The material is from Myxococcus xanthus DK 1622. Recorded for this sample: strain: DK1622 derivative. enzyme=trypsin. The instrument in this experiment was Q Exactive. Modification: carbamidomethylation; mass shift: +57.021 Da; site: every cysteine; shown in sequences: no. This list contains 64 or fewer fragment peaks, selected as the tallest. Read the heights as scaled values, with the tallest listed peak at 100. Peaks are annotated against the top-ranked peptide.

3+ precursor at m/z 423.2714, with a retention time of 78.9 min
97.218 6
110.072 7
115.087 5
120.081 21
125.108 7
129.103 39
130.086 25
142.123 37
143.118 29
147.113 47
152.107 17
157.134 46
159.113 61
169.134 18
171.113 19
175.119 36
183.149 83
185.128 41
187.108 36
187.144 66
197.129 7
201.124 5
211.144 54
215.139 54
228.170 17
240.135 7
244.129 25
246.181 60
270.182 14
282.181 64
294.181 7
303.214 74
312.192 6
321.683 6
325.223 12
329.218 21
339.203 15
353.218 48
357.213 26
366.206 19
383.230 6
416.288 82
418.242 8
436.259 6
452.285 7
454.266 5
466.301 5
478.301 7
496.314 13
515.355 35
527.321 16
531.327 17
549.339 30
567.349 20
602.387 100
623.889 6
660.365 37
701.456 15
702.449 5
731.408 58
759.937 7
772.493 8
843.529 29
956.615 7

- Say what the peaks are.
  y(1) (147.113); y(2) (246.181); y(4) (416.288); y(5) (515.355); y(6) (602.387); y(7) (701.456); y(8) (772.493); y(9) (843.529); y(10) (956.615); b(2) (215.139); b(3) (312.192); b(5) (496.314); b(6) (567.349); y(1)-H2O (129.103); y(1)-NH3 (130.086); y(2)-H2O (228.170); b(2)-H2O (197.129); b(3)-H2O (294.181); b(5)-H2O (478.301); b(6)-H2O (549.339); a(2) (187.144); int(SVG) (244.129); int(VGI) (270.182); int(PLA) (282.181); int(PLAA) (353.218); int(AVSV) (357.213); int(TPLA) (383.230); int(PLAAV) (452.285)

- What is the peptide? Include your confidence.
  LTPLAAVSVGIVK
Probability correct: 0.99
Other candidates: none found

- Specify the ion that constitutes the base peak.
  The ion y(6) gives the peak at m/z 602.387; it corresponds to the last 6 residues (SVGIVK), charge 1+.